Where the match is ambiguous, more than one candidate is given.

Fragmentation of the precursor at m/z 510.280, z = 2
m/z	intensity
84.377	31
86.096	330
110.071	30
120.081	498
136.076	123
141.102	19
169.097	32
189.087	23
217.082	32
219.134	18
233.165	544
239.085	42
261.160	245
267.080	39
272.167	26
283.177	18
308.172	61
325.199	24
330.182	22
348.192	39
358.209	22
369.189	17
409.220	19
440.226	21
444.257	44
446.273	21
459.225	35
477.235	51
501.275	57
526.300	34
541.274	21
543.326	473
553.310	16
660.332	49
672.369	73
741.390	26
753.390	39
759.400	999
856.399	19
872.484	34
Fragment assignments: 219.134 -> y2 +TV; 446.273 -> y4 +AR; 543.326 -> y5 +P; 272.167 -> y5++; 672.369 -> y6 +E; 759.400 -> y7 +S; 872.484 -> y8 +I; 261.160 -> b2 +FI; 348.192 -> b3 +S; 477.235 -> b4 +E; 358.209 -> y3-NH3; 526.300 -> y5-NH3; 741.390 -> y7-H2O; 330.182 -> b3-H2O; 459.225 -> b4-H2O; 233.165 -> a2; 501.275 -> parent-H2O++; 141.102 -> internal-PA-CO; 169.097 -> internal-PA; 189.087 -> internal-SE-CO; 217.082 -> internal-SE; 325.199 -> internal-PAR; 86.096 -> Imm-L/I; 120.081 -> Imm-F
Sequence: FISEPARTV
Confidence: very strong, 99%
Elemental formula: C46H74N12O14 | Calculated mass: 1018.5447 Da | Share of listed intensity explained: 86% | Bonds covered: 6 of 8 | Protein match: F-BAR and double SH3 domains protein 2 (FCHSD2, O94868) | Location: 111-119 | Protein's organism: Homo sapiens | Observed mass: 1018.545 Da | Residues whose order the peaks leave open: A6-R7, T8-V9
Likely interfering peptide: YCAEIAHNV (2+, m/z 510.24): 267.080 -> b2; 369.189 -> y3; 440.226 -> y4; 553.310 -> y5; 753.390 -> y7; 856.399 -> y8

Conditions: The sample was prepared from Homo sapiens. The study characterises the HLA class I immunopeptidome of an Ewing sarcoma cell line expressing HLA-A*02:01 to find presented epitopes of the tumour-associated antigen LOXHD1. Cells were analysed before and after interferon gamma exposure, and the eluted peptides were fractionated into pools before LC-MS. Data were acquired on peptides that had not been treated with a protease. Which instrument and fragmentation? Orbitrap Fusion and HCD.